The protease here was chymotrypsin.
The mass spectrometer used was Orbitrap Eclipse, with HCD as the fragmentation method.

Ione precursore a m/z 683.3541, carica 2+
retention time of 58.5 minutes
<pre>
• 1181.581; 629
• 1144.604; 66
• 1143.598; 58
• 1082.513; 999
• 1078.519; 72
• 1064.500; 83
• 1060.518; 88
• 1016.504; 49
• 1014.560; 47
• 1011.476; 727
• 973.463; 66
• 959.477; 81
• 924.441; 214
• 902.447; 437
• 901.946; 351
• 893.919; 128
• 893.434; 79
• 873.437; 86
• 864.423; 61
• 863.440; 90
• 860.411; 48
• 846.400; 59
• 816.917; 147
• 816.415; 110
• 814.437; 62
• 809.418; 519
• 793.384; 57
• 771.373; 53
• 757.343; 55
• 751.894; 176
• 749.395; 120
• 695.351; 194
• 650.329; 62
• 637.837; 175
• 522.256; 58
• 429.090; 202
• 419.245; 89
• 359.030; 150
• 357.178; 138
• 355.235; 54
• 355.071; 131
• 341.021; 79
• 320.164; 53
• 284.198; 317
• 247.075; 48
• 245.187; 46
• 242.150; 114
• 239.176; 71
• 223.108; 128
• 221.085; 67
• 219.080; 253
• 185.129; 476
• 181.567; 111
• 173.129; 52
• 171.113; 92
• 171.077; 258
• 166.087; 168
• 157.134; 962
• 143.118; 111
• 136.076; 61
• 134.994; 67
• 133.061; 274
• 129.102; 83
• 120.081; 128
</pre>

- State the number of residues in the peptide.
  A total of 13 residues.

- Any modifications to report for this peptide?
  No, nothing to report.

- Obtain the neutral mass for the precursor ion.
  The m/z less the proton mass (1.00728), all multiplied by 2, is 1364.694 Da.

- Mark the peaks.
  166.087 → y1
223.108 → y2
809.418 → y7
924.441 → y8
1011.476 → y9
1082.513 → y10
1181.581 → y11
185.129 → b2
284.198 → b3
355.235 → b4
814.437 → b8
1014.560 → b10
1143.598 → b11
1064.500 → y10-H2O
157.134 → a2
143.118 → internal VA-CO
171.113 → internal VA
120.081 → immonium F
1144.604 → b11 isotope

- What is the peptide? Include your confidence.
  1) AIVASDTRLSEGF - very strong

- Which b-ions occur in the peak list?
  b2, b3, b4, b8, b10 and b11.

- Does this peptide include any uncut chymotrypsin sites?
  It contains 1, located after L9.

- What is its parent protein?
  Proteasome subunit beta type-1 (PSMB1, P20618), residues 49 to 61.